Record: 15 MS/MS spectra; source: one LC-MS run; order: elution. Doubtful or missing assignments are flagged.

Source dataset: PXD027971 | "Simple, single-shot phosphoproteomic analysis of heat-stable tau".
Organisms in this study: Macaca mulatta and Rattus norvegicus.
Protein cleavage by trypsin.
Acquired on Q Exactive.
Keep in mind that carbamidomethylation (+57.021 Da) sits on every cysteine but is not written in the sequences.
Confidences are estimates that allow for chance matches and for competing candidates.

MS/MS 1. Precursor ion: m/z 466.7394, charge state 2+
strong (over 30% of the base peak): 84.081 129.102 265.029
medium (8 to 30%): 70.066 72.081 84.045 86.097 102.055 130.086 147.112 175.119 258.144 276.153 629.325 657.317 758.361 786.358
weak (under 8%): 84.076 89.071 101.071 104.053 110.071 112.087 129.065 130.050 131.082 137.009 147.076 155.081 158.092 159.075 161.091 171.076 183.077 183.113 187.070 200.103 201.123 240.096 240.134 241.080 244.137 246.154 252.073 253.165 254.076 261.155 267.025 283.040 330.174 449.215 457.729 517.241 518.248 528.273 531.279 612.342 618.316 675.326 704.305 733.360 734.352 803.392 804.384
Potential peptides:
  KELEEER	0.50
  something else	0.50
Marked peaks: immonium E-H2O at 84.045; immonium K-NH3 at 84.081; immonium L/I at 86.097; immonium E at 102.055; immonium R-NH3 at 112.087; y1-NH3 at 158.092; y1 at 175.119; b2-H2O at 240.134; b2 at 258.144; precursor-H2O++ at 457.729; b5 at 629.325; y5-H2O at 657.317; y5 at 675.326; b6 at 758.361; y6-H2O at 786.358; y6 at 804.384

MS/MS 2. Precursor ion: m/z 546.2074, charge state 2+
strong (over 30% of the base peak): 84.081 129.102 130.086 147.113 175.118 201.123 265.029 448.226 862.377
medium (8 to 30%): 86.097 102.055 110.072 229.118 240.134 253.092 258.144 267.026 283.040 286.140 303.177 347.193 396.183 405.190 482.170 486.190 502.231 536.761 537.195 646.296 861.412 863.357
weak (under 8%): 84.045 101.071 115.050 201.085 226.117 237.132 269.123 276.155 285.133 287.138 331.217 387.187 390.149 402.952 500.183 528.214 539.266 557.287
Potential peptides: no reliable match

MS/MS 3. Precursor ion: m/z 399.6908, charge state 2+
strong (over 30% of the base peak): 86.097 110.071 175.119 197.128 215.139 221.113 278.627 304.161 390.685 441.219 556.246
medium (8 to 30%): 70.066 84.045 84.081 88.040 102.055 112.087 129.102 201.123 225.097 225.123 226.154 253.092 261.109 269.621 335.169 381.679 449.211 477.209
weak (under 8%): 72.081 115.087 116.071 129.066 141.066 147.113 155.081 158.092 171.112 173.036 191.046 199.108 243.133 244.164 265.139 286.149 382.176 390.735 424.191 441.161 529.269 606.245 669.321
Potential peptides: unassigned

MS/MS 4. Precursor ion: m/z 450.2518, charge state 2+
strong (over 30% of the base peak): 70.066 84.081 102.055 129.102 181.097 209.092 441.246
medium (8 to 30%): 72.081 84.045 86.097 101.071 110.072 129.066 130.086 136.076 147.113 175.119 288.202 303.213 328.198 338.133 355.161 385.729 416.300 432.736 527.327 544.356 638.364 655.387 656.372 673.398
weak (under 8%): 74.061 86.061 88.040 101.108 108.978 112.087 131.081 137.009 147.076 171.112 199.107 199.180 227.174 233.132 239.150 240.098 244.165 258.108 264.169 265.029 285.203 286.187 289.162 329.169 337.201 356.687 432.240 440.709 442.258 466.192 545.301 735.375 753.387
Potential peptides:
  EPEQLRK	0.98
Formula: C38H66N12O13
Marked peaks: immonium P at 70.066; immonium E-H2O at 84.045; immonium K-NH3 at 84.081; immonium L/I at 86.097; immonium Q at 101.071; immonium K at 101.108; a1 at 102.055; immonium R-NH3 at 112.087; y1-H2O at 129.102; y1-NH3 at 130.086; y1 at 147.113; a2 at 199.107; b2-H2O at 209.092; internal-EQ-H2O at 240.098; internal-EQ at 258.108; y4-NH3++ at 264.169; y2-H2O at 285.203; y2-NH3 at 286.187; y2 at 303.213; y5-H2O++ at 328.198; y5++ at 337.201; b3-H2O at 338.133; internal-PEQ at 355.161; y6++ at 385.729; y3 at 416.300; precursor-H2O++ at 441.246; b4-H2O at 466.192; y4-NH3 at 527.327; y4 at 544.356; y5-H2O at 655.387; y5-NH3 at 656.372; y5 at 673.398; b6-H2O at 735.375; b6 at 753.387

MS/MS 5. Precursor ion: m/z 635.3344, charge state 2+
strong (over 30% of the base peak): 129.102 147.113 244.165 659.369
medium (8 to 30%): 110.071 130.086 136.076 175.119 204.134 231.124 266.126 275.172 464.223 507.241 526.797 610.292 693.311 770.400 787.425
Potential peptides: unknown

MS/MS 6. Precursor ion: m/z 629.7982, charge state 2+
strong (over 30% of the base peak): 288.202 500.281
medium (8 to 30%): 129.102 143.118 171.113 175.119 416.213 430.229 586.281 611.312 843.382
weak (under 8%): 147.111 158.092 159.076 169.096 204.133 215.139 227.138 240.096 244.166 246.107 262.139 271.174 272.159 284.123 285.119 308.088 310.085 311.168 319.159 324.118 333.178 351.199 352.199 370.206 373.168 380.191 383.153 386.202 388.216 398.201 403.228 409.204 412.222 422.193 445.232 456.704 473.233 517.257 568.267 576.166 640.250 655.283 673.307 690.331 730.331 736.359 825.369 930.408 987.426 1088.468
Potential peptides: no reliable match

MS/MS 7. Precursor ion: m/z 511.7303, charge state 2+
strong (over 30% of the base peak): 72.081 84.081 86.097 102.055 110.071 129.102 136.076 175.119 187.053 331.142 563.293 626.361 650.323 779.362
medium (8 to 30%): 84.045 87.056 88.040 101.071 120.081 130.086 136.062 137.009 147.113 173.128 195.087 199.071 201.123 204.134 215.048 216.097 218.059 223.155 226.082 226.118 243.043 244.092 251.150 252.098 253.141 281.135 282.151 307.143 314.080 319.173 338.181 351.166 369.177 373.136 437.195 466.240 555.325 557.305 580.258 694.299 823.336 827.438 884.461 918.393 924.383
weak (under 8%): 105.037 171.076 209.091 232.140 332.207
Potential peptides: none found

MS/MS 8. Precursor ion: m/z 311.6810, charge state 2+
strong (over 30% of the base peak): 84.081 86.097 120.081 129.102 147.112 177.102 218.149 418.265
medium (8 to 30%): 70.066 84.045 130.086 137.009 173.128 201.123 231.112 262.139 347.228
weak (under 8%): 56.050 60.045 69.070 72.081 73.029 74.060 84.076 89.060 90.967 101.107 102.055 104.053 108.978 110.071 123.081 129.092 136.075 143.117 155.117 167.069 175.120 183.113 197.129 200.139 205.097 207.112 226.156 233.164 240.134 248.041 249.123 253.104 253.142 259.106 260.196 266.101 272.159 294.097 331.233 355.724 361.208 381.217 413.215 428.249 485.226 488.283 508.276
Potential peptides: none found

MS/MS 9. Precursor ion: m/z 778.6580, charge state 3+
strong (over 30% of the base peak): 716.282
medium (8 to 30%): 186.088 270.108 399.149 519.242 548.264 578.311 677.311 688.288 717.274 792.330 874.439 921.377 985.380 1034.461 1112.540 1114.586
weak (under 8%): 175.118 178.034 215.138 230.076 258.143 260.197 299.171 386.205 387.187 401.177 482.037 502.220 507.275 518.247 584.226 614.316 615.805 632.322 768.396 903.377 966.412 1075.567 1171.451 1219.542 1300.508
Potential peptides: none found

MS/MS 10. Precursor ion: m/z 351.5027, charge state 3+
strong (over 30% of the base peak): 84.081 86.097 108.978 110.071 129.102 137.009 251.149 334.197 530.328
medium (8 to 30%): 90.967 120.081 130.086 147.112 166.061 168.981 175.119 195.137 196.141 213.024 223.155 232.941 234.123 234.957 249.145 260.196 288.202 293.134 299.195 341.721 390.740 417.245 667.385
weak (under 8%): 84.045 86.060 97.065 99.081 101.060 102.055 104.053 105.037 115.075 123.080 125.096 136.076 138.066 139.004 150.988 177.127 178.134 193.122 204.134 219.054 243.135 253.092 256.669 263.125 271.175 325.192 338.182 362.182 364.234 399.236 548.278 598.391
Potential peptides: no peptide assigned

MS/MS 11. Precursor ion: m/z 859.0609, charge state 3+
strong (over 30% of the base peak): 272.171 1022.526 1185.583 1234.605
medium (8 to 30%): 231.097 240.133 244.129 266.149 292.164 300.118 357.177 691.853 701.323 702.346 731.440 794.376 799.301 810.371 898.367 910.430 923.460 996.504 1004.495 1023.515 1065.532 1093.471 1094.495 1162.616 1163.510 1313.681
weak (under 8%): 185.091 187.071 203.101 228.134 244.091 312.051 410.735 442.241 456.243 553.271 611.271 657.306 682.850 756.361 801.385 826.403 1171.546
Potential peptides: unidentified

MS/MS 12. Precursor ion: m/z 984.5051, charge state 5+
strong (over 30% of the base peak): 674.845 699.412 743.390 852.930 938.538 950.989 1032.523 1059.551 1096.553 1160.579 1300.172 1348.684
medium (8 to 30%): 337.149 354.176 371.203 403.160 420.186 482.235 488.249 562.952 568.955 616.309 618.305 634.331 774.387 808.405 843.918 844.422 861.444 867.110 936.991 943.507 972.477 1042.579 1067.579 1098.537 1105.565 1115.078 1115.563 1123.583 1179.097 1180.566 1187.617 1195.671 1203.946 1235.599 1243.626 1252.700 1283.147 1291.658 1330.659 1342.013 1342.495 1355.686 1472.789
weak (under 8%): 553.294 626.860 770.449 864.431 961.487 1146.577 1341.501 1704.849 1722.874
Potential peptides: unknown

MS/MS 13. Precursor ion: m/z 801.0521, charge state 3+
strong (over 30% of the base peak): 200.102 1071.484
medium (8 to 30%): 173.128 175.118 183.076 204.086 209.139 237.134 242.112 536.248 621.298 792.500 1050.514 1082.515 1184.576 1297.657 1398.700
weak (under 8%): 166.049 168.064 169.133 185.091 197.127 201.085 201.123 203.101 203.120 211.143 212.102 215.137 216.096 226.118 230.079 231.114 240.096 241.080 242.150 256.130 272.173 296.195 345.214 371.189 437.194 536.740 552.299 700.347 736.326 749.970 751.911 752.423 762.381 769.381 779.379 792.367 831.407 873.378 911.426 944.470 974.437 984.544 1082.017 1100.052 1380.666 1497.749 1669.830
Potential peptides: unknown
Part of the spectrum fits: AQWGSNMQVTLIPTHDSEVMR, 3+, precursor 800.72. Ions: y1 at 175.118; b2 at 200.102; y6 at 736.326; y8 at 974.437; y9 at 1071.484; y10 at 1184.576; y11 at 1297.657; y12 at 1398.700

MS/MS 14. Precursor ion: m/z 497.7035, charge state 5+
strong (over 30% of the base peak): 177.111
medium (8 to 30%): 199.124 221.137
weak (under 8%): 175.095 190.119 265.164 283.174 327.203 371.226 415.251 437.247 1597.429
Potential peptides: no confident match

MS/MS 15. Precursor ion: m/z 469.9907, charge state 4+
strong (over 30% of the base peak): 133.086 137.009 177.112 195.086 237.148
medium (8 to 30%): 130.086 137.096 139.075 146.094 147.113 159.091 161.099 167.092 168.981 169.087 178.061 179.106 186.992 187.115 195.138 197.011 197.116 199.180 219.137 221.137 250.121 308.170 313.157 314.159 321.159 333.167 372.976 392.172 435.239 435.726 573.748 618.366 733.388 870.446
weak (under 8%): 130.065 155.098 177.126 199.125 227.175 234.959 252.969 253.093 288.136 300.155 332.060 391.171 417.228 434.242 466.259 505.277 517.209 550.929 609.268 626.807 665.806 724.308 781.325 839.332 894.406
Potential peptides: no peptide assigned